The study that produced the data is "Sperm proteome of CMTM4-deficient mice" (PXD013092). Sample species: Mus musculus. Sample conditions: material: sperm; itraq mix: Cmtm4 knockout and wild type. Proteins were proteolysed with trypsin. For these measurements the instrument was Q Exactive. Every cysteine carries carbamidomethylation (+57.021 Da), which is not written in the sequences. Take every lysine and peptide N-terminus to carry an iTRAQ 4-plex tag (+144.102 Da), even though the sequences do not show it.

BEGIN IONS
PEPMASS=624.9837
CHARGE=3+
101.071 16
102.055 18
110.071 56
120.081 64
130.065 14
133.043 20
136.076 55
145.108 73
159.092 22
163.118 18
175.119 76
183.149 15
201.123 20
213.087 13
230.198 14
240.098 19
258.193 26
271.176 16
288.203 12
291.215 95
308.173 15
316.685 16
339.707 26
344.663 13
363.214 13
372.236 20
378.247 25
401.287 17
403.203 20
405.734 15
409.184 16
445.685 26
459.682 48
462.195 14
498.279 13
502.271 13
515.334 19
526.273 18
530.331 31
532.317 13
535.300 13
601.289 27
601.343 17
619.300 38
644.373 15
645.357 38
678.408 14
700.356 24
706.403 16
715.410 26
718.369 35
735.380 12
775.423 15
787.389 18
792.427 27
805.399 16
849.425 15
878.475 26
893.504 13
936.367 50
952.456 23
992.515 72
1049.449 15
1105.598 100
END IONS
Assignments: 175.12 [y1], 288.20 [y2], 401.29 [y3], 530.33 [y4], 645.36 [y5], 792.43 [y6], 952.46 [y7], 706.40 [b4], 271.18 [y2-NH3], 775.42 [b5-H2O], 678.41 [a4], 101.07 [immonium Q], 102.06 [immonium E], 120.08 [immonium F], 133.04 [immonium C(cam)], 136.08 [immonium Y], 145.11 [cleaved tag]
Leading candidate: RELYSQCFDELIR (prob. 0.99)
Elemental formula: C79[13C]3H129N22[15N]O25S; Calculated monoisotopic mass: 1871.9322 Da; Error: -1.5 ppm; From protein: Axonemal dynein light intermediate polypeptide 1 (Dnali1, Q8BVN8); Position in protein: 125-137; Organism: Mus musculus; Order not shown by the fragments: R1-Y4, S5-Q6